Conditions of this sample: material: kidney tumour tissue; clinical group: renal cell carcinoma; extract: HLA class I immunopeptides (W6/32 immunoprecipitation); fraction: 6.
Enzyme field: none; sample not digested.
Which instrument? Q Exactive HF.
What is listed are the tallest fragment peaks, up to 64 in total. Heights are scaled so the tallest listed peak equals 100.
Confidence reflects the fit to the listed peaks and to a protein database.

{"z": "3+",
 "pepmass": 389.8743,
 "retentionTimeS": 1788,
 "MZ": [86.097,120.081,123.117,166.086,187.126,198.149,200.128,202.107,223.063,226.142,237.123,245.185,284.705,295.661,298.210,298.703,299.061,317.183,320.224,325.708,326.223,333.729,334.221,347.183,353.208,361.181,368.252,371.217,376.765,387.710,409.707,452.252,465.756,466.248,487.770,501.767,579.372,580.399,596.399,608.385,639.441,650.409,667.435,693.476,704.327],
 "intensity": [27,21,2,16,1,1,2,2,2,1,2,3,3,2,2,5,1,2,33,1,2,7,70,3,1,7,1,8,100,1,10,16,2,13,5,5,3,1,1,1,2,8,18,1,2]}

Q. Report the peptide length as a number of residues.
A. Number of residues: 9.

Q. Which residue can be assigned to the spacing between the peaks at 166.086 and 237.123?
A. The gap equals 71.037 and corresponds to alanine (A), which has a residue mass of 71.037.

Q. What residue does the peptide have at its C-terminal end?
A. That is phenylalanine (F).

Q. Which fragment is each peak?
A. 86.097: L/I immonium | 120.081: F immonium | 166.086: y1+ | 237.123: y2+ | 295.661: b4++ | 361.181: b5++ | 409.707: b6++ | 466.248: b7++ | 501.767: b8++ | 704.327: b5-NH3+

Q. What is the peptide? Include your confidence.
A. {"RRNYMPLAF": "99%"}